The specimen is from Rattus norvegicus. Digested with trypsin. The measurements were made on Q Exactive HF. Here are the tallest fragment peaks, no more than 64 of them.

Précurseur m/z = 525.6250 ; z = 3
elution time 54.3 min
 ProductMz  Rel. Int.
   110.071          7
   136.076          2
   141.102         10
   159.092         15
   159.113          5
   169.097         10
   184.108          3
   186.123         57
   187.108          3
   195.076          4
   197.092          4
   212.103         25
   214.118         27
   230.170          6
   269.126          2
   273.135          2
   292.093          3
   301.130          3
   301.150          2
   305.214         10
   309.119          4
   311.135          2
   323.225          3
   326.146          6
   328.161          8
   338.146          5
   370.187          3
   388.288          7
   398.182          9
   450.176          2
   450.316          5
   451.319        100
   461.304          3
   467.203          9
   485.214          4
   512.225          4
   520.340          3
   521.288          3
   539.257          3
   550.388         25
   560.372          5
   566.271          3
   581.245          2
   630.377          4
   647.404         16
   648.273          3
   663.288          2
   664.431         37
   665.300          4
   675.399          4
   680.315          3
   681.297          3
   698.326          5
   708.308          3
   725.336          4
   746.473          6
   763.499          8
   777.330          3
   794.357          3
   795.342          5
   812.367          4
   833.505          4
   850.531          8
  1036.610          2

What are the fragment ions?
mz,ion
451.319,y1 +K[TMTpro]
550.388,y2 +V
664.431,y3 +N
763.499,y4 +V
850.531,y5 +S
1036.610,y6 +W
214.118,b2 +NV
328.161,b3 +N
539.257,b5 +PN
725.336,b6 +W
812.367,b7 +S
647.404,y3-NH3
746.473,y4-NH3
833.505,y5-NH3
197.092,b2-NH3
311.135,b3-NH3
708.308,b6-NH3
794.357,b7-H2O
795.342,b7-NH3
186.123,a2
159.113,int(SV-CO)
169.097,int(SV-H2O)
184.108,int(NP-CO)
187.108,int(SV)
212.103,int(NP)
273.135,int(NW-CO)
301.130,int(NW)
301.150,int(SVN)
326.146,int(NPN)
398.182,int(PNW)
485.214,int(PNWS)
512.225,int(NPNW)
698.326,int(PNWSVN)
159.092,Imm-W
305.214,cleaved tag

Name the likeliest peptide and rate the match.
NVNPNWSVNVK[TMTpro]
Probability: 99%

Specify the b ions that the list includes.
b2, b3, b5, b6 and b7.

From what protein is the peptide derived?
Neuronal migration protein doublecortin (Dcx, Q9ESI7), residues 141 to 151; it is shared, with other genes numbering 2.

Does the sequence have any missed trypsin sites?
Zero.

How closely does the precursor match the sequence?
The theoretical m/z is 525.6252, which gives an error of -0.4 ppm.